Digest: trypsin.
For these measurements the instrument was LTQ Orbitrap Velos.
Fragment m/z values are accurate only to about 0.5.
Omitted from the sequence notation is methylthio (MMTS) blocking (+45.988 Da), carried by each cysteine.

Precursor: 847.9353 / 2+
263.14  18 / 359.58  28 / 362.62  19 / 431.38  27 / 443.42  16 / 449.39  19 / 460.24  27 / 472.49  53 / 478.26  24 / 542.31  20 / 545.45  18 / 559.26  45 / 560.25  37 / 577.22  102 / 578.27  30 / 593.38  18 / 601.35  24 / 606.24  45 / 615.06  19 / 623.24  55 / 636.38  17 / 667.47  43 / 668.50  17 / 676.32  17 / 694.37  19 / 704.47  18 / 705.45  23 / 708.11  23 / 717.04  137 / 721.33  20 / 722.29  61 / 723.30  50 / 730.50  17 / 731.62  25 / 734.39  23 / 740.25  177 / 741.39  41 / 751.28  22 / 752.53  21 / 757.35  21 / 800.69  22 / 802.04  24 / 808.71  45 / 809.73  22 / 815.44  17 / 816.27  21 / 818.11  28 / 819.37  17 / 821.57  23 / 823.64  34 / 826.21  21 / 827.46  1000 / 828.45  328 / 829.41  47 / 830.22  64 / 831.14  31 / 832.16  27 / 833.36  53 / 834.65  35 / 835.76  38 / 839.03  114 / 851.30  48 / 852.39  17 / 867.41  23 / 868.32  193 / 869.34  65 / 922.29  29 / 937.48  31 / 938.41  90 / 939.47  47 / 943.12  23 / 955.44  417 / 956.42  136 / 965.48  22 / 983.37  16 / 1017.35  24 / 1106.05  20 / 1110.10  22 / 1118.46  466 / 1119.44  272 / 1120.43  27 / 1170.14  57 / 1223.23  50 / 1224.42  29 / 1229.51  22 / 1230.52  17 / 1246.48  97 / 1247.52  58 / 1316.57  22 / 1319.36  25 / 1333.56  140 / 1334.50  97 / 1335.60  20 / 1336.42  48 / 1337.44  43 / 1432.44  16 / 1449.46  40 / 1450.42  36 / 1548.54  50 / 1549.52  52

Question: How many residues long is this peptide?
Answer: It has 14 residues.

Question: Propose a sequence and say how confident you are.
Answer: FDVSQYQPEEIIVK (99%)

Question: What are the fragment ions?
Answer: 478.26 y8++, 559.26 b5-H2O+, 577.22 b5+, 578.27 b5+ 13C, 601.35 y5+, 717.04 y12++, 722.29 b6-H2O+, 740.25 b6+, 741.39 b6+ 13C, 827.46 y7+, 828.45 y7+ 13C, 839.03 parent-H2O++, 851.30 b7-NH3+, 852.39 b7-NH3+ 13C, 868.32 b7+, 869.34 b7+ 13C, 937.48 y8-H2O+, 938.41 y8-NH3+, 939.47 y8-NH3+ 13C, 955.44 y8+, 956.42 y8+ 13C, 965.48 b8+, 1118.46 y9+, 1119.44 y9+ 13C, 1229.51 y10-NH3+, 1230.52 y10-NH3+ 13C, 1246.48 y10+, 1247.52 y10+ 13C, 1316.57 y11-NH3+, 1333.56 y11+, 1334.50 y11+ 13C

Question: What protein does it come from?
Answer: SHSP domain-containing protein (BEMITA_LOCUS8187, A0A9P0F2N6), residues 114 to 127.

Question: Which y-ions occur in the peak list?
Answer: y5, y7, y8, y9, y10, y11 and y12.